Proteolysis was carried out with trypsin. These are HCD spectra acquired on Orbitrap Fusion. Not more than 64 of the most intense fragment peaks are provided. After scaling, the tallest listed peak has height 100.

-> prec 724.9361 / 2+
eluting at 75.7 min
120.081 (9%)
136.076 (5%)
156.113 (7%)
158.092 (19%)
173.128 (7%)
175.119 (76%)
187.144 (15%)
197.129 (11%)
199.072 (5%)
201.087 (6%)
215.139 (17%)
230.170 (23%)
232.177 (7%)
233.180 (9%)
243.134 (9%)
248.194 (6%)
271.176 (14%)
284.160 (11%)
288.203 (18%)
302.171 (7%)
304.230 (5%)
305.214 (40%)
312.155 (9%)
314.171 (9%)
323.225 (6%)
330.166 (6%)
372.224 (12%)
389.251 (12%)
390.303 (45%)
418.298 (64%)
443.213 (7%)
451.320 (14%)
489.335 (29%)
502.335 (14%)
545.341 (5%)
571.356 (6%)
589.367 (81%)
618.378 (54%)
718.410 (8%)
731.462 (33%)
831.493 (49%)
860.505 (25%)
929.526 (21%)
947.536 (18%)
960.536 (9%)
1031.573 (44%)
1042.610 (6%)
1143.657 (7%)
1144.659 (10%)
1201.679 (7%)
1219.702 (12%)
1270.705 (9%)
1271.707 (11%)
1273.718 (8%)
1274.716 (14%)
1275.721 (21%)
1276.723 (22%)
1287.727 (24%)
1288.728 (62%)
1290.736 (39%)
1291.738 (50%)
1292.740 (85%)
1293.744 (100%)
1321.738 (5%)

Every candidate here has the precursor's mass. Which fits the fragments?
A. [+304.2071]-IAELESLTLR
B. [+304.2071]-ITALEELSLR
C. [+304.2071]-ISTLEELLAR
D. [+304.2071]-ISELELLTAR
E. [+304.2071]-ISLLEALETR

Answer: A, [+304.2071]-IAELESLTLR.

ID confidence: secure
Annotation:
y5 589.37
y1 175.12
b1 418.30
b3 618.38
y7 831.49
a1 390.30
y9 1031.57
cleaved tag 305.21
b4 731.46
b2 489.34
b5 860.51
b6-H2O 929.53
y1-NH3 158.09
b6 947.54
y2 288.20
LT internal 215.14
LT-CO internal 187.14
y4 502.34
y2-NH3 271.18
y3-NH3 372.22
y3 389.25
LT-H2O internal 197.13
SLT-H2O internal 284.16
b8-H2O M+1 1144.66
AEL internal 314.17
EL internal 243.13
LES-H2O internal 312.16
y8 960.54
y6 718.41
b8-H2O 1143.66
AELE internal 443.21
SLT internal 302.17
y5-H2O 571.36
LES internal 330.17
b7-H2O 1042.61
AE internal 201.09